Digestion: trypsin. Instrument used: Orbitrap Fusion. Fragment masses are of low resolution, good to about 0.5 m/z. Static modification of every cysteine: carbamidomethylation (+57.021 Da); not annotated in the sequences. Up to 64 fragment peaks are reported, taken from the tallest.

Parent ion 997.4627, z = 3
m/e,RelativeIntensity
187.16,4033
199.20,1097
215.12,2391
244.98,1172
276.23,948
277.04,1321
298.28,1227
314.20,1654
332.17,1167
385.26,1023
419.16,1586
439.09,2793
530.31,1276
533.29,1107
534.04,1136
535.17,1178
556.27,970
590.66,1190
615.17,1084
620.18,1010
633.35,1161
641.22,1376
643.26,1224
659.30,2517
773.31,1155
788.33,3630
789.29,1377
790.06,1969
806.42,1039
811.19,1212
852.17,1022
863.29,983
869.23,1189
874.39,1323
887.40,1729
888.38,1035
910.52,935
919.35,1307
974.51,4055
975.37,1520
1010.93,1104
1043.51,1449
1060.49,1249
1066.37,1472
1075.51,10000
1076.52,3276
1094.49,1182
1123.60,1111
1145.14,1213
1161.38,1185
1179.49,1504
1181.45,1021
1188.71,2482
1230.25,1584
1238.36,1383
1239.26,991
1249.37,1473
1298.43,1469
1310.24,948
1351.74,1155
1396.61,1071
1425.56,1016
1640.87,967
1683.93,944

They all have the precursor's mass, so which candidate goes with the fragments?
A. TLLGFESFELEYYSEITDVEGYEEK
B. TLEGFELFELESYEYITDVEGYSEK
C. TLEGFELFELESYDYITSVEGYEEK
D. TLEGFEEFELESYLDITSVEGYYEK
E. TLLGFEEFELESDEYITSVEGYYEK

E (TLLGFEEFELESDEYITSVEGYYEK). Counting the matched b and y ions gives 6 for A, 6 for B, 6 for C, 11 for D and 15 for E.

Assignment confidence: 99%
Fragment ions: 187.16 a2, 215.12 b2, 276.23 y2, 385.26 b4, 439.09 y3, 633.35 a6, 641.22 y5-18, 643.26 b6-18, 659.30 y5, 788.33 y6, 789.29 y6 iso1, 887.40 y7, 888.38 y7 iso1, 919.35 b8-18, 974.51 y8, 975.37 y8 iso1, 1043.51 b18-18^2, 1066.37 b9, 1075.51 y9, 1076.52 y9 iso1, 1179.49 b10, 1188.71 y10, 1230.25 y20^2, 1351.74 y11